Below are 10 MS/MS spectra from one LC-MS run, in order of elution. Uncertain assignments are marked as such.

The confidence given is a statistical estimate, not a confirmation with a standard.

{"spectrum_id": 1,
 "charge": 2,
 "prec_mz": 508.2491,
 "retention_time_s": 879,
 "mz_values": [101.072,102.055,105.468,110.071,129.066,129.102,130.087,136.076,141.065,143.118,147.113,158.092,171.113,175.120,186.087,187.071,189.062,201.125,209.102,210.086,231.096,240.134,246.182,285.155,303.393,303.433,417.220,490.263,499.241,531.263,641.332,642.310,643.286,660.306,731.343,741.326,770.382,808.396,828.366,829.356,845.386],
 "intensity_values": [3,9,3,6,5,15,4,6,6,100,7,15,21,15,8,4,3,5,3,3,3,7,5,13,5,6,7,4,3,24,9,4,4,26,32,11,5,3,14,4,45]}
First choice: not identified

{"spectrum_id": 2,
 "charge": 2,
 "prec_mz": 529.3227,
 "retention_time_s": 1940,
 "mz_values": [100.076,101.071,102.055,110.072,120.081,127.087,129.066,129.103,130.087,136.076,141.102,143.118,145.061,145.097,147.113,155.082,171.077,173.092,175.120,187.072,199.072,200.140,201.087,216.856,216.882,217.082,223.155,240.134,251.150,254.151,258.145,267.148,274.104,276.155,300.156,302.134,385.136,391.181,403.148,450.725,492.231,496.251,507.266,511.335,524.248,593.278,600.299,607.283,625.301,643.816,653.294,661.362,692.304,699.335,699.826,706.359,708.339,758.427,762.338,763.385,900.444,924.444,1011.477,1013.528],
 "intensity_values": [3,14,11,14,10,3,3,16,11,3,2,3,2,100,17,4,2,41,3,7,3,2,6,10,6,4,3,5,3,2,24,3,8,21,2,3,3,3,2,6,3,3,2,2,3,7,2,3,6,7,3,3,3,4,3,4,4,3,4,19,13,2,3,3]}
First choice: none found

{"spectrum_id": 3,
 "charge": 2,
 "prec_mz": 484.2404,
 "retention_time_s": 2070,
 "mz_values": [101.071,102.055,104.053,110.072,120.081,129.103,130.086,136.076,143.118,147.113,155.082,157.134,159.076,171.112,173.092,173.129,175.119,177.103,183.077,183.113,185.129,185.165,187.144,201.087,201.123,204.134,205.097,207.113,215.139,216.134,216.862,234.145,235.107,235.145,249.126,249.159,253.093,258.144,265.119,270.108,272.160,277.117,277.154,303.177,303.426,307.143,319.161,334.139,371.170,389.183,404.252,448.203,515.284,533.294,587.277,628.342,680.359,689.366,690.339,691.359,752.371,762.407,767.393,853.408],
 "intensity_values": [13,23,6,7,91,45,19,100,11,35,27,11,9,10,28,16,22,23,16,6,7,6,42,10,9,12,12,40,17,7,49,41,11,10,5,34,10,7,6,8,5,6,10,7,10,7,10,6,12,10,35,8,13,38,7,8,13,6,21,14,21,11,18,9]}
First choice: EASFEGISK
Reliability: very likely
Peak identities:
102.055	a1
120.081	immonium F
129.103	y1-18
130.086	y1-17
147.113	y1
173.092	a2
183.077	b2-18
201.087	b2
216.134	y2-18
234.145	y2
258.144	y5-18(2+)
270.108	b3-18
334.139	internal FEG
404.252	y4
515.284	y5-18
533.294	y5
680.359	y6
767.393	y7

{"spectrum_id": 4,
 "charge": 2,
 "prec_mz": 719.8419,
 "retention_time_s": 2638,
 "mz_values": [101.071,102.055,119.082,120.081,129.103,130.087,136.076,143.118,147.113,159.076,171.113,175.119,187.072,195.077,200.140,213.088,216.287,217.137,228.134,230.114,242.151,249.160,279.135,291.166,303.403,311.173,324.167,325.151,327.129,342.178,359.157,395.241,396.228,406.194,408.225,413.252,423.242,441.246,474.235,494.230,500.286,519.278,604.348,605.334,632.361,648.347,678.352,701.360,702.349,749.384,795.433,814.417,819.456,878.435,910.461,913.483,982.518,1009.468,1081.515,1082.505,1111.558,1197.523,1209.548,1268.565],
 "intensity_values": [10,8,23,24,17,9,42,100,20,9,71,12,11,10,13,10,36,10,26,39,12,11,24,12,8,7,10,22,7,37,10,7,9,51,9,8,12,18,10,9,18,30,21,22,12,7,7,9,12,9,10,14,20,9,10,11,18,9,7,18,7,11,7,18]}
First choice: unidentified

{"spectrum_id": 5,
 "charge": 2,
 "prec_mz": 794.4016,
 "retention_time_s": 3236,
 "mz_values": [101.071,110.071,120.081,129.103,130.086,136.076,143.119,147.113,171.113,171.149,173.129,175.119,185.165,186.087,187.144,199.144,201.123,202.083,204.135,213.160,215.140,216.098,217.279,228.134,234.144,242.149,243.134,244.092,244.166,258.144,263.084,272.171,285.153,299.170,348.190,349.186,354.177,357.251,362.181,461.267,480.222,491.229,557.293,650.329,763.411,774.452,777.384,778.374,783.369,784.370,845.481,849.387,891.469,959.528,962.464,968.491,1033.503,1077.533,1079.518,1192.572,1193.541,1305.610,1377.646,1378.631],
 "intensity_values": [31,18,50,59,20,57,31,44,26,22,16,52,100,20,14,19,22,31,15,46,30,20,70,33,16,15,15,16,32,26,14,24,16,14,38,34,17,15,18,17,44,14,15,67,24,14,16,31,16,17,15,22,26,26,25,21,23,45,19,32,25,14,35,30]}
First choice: unassigned

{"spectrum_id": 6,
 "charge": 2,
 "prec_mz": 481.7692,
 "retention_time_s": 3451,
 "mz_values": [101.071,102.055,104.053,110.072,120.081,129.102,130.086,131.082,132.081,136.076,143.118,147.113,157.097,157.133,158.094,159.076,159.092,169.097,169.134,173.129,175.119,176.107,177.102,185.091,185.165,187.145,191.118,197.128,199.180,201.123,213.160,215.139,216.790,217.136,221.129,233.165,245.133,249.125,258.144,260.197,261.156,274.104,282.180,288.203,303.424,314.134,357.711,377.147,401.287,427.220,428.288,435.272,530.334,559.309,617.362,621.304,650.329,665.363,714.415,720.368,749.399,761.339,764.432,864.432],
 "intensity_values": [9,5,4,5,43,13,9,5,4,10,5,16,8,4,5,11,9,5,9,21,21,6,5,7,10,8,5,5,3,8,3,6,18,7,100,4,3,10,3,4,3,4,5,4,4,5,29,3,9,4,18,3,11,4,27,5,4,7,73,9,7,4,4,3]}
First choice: TFPSEILR
Reliability: very likely
Peak identities:
102.055	immonium E
120.081	immonium F
157.097	internal PS-28
158.094	y1-17
175.119	y1
185.091	internal PS
221.129	a2
249.125	b2
288.203	y2
314.134	internal PSE
357.711	y6(2+)
401.287	y3
427.220	internal PSEI
530.334	y4
617.362	y5
714.415	y6

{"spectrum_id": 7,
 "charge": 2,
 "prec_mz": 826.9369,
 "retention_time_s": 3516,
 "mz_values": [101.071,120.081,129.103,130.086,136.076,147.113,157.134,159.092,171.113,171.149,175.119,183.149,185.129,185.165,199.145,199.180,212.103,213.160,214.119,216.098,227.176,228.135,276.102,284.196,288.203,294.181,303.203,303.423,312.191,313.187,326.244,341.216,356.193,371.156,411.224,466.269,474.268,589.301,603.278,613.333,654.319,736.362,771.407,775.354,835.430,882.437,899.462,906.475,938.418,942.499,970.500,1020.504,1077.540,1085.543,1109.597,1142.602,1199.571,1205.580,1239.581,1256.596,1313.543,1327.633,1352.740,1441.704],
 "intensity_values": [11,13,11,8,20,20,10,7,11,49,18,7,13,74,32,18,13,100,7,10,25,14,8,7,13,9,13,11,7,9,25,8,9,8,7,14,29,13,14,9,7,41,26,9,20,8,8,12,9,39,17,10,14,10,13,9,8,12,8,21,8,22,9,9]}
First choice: unknown

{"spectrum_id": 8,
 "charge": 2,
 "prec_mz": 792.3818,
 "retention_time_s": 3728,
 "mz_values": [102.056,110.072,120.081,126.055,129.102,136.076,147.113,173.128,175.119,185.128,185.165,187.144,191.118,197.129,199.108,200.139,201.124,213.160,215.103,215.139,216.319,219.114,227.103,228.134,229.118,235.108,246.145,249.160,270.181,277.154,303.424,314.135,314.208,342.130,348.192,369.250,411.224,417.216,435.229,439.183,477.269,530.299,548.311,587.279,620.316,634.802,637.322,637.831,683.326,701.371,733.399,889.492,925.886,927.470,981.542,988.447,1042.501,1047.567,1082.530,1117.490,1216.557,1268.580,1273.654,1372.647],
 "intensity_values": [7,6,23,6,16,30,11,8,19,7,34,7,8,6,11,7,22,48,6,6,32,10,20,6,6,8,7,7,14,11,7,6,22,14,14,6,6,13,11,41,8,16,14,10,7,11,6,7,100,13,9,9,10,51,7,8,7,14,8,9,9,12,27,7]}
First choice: FAPPEDPEPWSGVR
Reliability: very likely
Peak identities:
102.056	immonium E
120.081	immonium F
175.119	y1
191.118	a2
219.114	b2
342.130	internal PED
439.183	internal PPED
634.802	y11(2+)
683.326	y12(2+)
701.371	y6
927.470	y8
1042.501	y9
1268.580	y11

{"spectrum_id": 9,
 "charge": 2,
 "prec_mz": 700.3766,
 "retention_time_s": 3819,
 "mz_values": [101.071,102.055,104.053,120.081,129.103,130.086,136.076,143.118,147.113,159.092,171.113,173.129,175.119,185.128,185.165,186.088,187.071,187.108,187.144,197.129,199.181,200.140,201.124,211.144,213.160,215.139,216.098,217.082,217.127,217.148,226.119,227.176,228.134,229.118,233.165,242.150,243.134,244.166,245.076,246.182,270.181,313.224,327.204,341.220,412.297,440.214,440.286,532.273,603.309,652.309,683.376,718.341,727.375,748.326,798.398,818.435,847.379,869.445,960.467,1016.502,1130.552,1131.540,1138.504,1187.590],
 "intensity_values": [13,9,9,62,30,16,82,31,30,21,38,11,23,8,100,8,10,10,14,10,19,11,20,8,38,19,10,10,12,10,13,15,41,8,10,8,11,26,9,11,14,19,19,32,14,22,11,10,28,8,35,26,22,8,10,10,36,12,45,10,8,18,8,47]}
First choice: not identified

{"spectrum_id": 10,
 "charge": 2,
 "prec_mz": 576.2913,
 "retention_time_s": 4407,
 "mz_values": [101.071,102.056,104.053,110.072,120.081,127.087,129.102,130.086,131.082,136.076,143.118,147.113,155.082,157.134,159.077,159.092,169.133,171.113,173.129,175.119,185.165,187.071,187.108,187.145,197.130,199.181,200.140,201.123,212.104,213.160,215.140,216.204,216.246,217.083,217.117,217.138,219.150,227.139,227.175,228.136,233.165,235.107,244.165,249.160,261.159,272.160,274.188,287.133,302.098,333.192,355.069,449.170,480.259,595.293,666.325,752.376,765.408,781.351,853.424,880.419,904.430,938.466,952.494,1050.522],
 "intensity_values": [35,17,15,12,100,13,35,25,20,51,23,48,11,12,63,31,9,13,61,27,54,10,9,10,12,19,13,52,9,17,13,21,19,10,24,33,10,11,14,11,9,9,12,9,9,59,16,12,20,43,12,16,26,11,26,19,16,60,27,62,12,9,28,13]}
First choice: unassigned

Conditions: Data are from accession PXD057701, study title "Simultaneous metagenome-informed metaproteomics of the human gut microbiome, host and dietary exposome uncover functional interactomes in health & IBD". The study's record names Homo sapiens and Mus musculus. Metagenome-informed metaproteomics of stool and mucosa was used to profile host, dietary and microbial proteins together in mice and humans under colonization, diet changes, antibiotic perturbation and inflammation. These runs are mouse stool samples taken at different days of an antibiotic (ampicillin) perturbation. Protease for the digest: trypsin. Acquired with HCD fragmentation.